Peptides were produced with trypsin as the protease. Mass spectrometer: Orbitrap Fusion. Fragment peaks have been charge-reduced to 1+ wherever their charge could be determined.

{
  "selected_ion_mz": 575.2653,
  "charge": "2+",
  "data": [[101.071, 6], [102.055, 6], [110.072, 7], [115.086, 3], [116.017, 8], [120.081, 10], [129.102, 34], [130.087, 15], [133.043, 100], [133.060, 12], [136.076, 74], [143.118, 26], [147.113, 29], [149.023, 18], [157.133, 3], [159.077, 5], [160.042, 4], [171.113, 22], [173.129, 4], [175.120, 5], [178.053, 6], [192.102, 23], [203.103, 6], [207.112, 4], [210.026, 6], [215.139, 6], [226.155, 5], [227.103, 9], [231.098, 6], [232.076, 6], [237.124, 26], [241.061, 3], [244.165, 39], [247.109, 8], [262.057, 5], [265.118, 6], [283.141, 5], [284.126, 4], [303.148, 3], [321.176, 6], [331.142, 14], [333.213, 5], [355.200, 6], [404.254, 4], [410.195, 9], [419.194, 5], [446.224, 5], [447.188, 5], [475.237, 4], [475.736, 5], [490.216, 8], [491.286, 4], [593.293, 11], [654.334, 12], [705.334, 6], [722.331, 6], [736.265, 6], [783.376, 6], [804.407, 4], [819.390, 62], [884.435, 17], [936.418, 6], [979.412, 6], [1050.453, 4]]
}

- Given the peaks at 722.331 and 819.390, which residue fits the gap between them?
  The observed gap, 97.059, agrees with the residue mass of proline (P), 97.053.

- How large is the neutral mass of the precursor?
  That works out to 1148.516 Da: (m/z − 1.00728) × 2.

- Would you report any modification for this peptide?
  Yes, this peptide has carbamidomethylation on C3.

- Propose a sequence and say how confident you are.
  VAC(+57.02)PEGYEPK, 0.99

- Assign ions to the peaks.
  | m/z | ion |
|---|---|
| 102.055 | imm(E) |
| 129.102 | y1-H2O |
| 130.087 | y1-NH3 |
| 133.043 | imm(C(cam)) |
| 136.076 | imm(Y) |
| 143.118 | a2 |
| 147.113 | y1 |
| 171.113 | b2 |
| 226.155 | y2-H2O |
| 227.103 | internal PE |
| 232.076 | internal AC(+57.02) |
| 244.165 | y2 |
| 284.126 | internal PEG |
| 303.148 | a3 |
| 331.142 | b3 |
| 355.200 | y3-H2O |
| 410.195 | y7(2+) |
| 447.188 | internal PEGY |
| 490.216 | y8(2+) |
| 593.293 | y5 |
| 722.331 | y6 |
| 819.390 | y7 |
| 979.412 | y8 |
| 1050.453 | y9 |

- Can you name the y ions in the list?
  y1, y2, y5, y6, y7, y8 and y9.

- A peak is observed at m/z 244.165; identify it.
  Assignment for m/z 244.165: y2, i.e. the last 2 residues (PK), charge 1+.